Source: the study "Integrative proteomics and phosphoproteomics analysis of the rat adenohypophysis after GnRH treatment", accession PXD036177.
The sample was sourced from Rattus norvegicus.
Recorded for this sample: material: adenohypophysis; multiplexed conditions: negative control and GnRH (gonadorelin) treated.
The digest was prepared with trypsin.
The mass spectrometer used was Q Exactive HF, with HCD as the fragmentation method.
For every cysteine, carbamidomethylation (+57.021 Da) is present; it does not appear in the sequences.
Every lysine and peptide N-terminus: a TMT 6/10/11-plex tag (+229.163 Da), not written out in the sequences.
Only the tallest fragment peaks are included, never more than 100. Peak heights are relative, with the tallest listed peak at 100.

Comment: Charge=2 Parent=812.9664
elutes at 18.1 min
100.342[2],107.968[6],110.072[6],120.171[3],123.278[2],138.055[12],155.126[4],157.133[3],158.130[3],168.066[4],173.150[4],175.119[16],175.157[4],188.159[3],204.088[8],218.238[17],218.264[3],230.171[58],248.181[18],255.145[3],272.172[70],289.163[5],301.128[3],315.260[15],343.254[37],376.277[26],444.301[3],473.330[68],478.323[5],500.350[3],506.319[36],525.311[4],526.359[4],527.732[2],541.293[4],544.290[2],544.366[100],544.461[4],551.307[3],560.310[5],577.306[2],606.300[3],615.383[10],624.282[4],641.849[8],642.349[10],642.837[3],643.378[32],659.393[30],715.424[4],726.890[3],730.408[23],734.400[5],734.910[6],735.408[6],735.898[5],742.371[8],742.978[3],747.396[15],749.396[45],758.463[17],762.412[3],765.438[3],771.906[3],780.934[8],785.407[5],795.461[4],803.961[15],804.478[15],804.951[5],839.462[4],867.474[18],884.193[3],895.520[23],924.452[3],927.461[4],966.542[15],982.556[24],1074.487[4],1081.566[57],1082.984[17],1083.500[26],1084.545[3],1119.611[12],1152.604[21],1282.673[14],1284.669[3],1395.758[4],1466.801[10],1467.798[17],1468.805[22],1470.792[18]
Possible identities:
1) IYHSHVDAPK (99%)
Modifications: only the fixed ones; Monoisotopic mass: 1623.9139 Da; Share of listed intensity explained: 58%; Backbone bonds with an ion: 9 of 9; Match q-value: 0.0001; From protein: Ceruloplasmin (Cp, P13635); Organism: Rattus norvegicus
Ion assignments:
376.277: y1
473.330: y2
544.366: y3
659.393: y4
758.463: y5
895.520: y6
982.556: y7
1119.611: y8
560.310: y8 2+
1282.673: y9
641.849: y9 2+
343.254: b1
506.319: b2
643.378: b3
730.408: b4
867.474: b5
966.542: b6
1081.566: b7
541.293: b7 2+
1152.604: b8
526.359: y3-H2O
551.307: y8-H2O 2+
315.260: a1
478.323: a2
615.383: a3
803.961: prec-H2O 2+
301.128: int(YH)
110.072: H immonium
230.171: whole tag
642.349: y9 2+ M+1